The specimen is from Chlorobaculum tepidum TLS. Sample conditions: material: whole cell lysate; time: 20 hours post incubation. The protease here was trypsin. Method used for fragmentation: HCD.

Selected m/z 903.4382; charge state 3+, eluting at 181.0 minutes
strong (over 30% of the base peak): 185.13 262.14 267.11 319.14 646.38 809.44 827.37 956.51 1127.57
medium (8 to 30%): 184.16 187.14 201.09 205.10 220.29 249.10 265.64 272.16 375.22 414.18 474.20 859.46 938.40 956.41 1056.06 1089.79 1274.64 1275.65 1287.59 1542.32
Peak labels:
* 185.13 = b2+
* 262.14 = y2+
* 809.44 = y7+
* 646.38 = y6+
* 1127.57 = y10+
* 267.11 = EH internal
* 319.14 = NGF internal
* 956.51 = y8+
* 375.22 = y3+
* 1287.59 = b11+
* 201.09 = AE internal
* 1275.65 = y11+ iso1
* 414.18 = HEF internal
* 272.16 = GTL internal
* 1274.64 = y11+
* 205.10 = GF internal
* 249.10 = EH-H2O internal
Top candidate: IAENGFIEHEFFFGNFYGTLLDK, 90%
Calculated monoisotopic mass: 2707.2959 Da | Precursor mass error: -1.1 ppm | Share of listed intensity explained: 74% | Bond coverage: 9 of 22 | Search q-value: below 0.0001 | Protein match: Guanylate kinase (gmk, Q8KFS5) | Position in protein: 70-92 | Taxon: Chlorobaculum tepidum | Order taken from the database: I1-A2, E3-F11, G14-N15, G18-L20, D22-K23